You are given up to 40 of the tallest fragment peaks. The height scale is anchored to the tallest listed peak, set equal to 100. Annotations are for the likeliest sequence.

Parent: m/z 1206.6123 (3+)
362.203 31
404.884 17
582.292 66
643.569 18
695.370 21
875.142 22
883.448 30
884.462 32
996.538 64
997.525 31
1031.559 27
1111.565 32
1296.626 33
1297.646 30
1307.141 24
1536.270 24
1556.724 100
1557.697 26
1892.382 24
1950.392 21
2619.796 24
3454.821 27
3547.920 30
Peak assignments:
362.20	y(4)+
582.29	y(6)+
695.37	y(7)+
883.45	y(9)+
996.54	y(10)+
1031.56	b(20)++
1111.57	y(11)+
1296.63	y(13)+
1556.72	y(15)+
Top hit: IISM[Oxidation]SPPSSGGTHLIQILNVMENADLSTLGYGASK - toss-up, 60%
Precursor neutral mass: 3616.815 Da

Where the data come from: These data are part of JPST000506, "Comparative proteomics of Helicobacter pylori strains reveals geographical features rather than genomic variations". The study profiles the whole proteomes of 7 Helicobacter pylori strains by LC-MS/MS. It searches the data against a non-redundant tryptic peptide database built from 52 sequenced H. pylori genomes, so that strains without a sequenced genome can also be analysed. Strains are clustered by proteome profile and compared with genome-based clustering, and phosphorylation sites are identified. Sample conditions: organism: Helicobacter pylori. The protein sample was treated with trypsin for digestion.